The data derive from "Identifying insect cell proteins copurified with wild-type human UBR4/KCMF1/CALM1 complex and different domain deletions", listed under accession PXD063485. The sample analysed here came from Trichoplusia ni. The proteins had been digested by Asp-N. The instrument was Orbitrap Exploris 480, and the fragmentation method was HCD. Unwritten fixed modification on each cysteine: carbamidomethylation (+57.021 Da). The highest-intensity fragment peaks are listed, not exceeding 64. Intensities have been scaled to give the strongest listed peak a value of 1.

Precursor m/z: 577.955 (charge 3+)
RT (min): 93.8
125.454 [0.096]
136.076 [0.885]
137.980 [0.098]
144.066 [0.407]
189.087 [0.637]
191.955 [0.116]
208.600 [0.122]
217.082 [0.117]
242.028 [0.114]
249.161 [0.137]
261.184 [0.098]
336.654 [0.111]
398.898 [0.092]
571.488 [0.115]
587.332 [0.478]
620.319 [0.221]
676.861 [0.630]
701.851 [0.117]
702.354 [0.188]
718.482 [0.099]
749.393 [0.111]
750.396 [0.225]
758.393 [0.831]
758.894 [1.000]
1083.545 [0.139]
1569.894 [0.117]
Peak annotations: y5 587.332 | y6 +Y 750.396 | y10²⁺ 620.319 | y11²⁺ +L 676.861 | y12²⁺ +Y 758.393 | b2 +DT 217.082 | y12-H2O²⁺ 749.393 | a2 189.087 | Y immonium 136.076 | y12²⁺ M+1 758.894
Sequences that fit:
* DTYLRFGEYPRAML	90%
Modified residues: none; Monoisotopic mass: 1730.8450 Da; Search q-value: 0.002